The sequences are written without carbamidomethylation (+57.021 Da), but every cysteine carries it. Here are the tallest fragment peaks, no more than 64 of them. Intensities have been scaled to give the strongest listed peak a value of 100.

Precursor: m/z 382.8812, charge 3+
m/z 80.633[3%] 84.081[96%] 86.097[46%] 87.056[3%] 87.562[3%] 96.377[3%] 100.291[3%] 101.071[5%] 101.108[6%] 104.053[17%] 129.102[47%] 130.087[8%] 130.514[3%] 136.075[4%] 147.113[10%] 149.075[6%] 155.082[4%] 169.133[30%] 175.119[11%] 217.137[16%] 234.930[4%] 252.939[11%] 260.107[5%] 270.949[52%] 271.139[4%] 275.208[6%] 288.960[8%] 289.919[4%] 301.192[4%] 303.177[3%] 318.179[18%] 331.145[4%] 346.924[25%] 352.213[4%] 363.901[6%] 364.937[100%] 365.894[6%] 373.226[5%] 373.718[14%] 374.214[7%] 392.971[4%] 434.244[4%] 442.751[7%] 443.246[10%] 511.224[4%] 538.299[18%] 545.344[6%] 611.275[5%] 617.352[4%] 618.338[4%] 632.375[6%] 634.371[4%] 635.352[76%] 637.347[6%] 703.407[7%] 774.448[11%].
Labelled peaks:
Imm-K-NH3	84.081
Imm-L/I	86.097
Imm-N	87.056
Imm-Q	101.071
Imm-K	101.108
Imm-M	104.053
y1-H2O	129.102
y1-NH3	130.087
y1	147.113
a2	217.137
y2	275.208
y7^2	352.213
y9-H2O^2	442.751
y9-NH3^2	443.246
y5	545.344
y6	632.375
y7	703.407
y8	774.448
Proposed sequence: IMQAASGNVKK [0.99]
Error: -0.8 ppm
Explained intensity: 39%
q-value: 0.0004
Residues the ladder does not order: I1-Q3, G7-V9

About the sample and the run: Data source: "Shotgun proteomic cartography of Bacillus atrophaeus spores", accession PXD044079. The sample was prepared from Bacillus atrophaeus ATCC 9372. Experimental condition: strain: ATCC 9372; material: spores; extract: SDS-PAGE single band, trypsin digest. Enzyme: trypsin. Mass spectrometer used: Q Exactive HF.